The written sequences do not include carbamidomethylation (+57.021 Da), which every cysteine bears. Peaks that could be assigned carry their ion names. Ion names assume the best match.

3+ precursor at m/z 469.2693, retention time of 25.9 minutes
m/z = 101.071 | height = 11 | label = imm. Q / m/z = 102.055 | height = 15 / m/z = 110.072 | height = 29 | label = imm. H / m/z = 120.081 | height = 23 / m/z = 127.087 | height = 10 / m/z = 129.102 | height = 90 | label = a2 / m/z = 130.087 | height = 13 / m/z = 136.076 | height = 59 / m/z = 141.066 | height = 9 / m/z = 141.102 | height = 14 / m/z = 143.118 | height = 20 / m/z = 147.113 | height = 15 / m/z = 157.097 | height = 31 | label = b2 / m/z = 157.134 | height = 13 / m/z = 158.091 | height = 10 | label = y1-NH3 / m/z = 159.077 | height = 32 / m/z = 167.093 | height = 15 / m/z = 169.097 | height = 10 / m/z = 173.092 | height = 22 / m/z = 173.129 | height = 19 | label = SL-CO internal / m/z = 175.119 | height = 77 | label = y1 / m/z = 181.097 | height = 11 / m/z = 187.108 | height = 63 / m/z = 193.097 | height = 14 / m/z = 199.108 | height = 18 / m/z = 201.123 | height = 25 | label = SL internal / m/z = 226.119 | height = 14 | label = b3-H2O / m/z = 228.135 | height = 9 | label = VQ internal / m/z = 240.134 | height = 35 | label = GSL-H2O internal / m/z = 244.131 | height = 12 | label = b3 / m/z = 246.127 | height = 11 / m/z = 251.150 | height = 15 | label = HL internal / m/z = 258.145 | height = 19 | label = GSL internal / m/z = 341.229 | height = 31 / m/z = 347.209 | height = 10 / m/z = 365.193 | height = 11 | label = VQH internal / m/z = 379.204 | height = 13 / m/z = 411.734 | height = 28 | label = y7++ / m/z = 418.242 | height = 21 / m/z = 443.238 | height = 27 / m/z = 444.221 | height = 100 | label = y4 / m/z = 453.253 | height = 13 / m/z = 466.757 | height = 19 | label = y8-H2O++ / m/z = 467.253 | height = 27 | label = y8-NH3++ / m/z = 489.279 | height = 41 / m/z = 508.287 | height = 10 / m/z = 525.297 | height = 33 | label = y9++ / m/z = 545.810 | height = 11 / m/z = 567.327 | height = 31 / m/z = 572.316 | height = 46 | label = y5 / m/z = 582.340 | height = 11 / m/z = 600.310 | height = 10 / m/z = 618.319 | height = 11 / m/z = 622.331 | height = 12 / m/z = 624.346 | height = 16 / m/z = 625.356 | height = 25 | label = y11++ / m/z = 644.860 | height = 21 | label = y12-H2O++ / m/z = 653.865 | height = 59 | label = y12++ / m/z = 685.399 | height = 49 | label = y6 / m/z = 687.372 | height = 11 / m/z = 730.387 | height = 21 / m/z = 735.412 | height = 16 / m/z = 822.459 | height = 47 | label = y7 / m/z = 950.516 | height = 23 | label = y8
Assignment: VGSLVQHLKPGDR, confident
Molecular formula: C61H104N20O18
Calculated mass: 1404.7837 Da
Precursor error: +1.7 ppm
Explained intensity: 56%
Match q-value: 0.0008
Species: Equus caballus
Neutral mass: 1404.786 Da
Order taken from the database: P10-D12

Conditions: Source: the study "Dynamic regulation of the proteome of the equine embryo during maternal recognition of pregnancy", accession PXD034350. Source species: Equus caballus. The study examines how the proteome and transcriptome of the equine embryo change during maternal recognition of pregnancy. Embryos were collected by uterine flushing from mares on days 10 to 13 after ovulation, and proteins were compared mainly between small (≤5 mm) and large (≥7 mm) embryos. Experimental condition: material: embryo (conceptus). Protease: trypsin. Fragment spectra were generated by HCD and measured on Q Exactive HF.